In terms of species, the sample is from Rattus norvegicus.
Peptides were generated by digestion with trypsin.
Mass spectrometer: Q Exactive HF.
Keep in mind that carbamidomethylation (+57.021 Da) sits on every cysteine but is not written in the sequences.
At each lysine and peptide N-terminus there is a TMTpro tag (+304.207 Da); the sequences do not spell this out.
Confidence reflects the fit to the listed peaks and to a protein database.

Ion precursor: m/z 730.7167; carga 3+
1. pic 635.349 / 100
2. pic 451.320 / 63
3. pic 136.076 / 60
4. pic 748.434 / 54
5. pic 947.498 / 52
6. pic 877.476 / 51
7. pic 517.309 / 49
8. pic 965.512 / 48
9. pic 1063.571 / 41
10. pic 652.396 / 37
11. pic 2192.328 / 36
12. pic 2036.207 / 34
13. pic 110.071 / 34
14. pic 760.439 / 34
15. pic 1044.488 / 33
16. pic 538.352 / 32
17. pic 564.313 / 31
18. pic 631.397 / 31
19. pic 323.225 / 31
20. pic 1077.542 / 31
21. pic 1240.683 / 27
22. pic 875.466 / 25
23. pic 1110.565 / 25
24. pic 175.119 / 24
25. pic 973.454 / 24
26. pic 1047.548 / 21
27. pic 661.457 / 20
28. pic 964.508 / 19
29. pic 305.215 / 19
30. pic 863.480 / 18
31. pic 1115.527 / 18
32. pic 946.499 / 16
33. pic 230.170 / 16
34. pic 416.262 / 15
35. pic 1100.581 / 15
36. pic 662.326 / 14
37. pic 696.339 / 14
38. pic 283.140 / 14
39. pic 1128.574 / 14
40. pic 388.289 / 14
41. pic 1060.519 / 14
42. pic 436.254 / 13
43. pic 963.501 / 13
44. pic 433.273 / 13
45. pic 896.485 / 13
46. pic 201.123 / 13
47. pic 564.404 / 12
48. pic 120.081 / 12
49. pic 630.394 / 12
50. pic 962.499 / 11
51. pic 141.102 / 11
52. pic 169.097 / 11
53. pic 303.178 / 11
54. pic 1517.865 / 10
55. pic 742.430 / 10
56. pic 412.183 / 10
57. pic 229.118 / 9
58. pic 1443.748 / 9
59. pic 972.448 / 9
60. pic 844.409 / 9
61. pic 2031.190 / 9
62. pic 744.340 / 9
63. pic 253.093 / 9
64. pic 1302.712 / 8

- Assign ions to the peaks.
  451.320 y1, 538.352 y2, 652.396 y3, 1063.571 y7, 436.254 b1, 564.313 b2, 635.349 b3, 748.434 b4, 877.476 b5, 964.508 b6, 946.499 b6-H2O, 283.140 internal PAN, 412.183 internal PANE, 136.076 immonium Y, 305.215 whole tag

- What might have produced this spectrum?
  MQALESYPANENSK (99%)

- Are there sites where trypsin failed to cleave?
  None were missed.